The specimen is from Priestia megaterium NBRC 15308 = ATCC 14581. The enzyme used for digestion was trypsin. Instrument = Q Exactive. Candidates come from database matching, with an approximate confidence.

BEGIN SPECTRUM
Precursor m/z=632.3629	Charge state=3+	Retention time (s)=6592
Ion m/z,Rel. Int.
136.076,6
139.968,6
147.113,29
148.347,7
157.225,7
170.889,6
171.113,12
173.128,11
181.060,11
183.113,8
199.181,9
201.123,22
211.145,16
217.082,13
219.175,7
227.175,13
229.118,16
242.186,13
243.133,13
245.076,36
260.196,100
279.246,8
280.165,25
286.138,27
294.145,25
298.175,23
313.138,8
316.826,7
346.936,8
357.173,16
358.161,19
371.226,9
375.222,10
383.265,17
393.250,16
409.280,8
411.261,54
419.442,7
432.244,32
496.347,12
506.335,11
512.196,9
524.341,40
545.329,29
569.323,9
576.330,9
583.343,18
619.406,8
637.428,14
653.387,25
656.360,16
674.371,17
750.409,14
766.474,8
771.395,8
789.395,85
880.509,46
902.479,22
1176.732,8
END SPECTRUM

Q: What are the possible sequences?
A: LPSIIIENLIDELGDLK
How sure: high

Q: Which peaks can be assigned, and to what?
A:
y1	147.113
LG internal	171.113
SI-CO internal	173.128
SI-H2O internal	183.113
II-CO internal	199.181
SI internal	201.123
b2	211.145
DE-CO internal	217.082
II internal	227.175
ID internal	229.118
y2-H2O	242.186
IE internal	243.133
DE internal	245.076
y2	260.196
b3-H2O	280.165
LGD internal	286.138
b3	298.175
IEN internal	357.173
IDE internal	358.161
y3	375.222
a4	383.265
b4-H2O	393.250
b4	411.261
y4	432.244
a5	496.347
b5-H2O	506.335
b5	524.341
y5	545.329
b6	637.428
PSIIIE internal	653.387
y6-H2O	656.360
y6	674.371
b7	766.474
y7-H2O	771.395
y7	789.395
b8	880.509
y8	902.479

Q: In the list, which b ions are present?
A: b2, b3, b4, b5, b6, b7 and b8.

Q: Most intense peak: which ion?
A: Peak at m/z 260.196, assigned y2: the last 2 residues (LK), charge 1+.

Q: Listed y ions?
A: y1, y2, y3, y4, y5, y6, y7 and y8.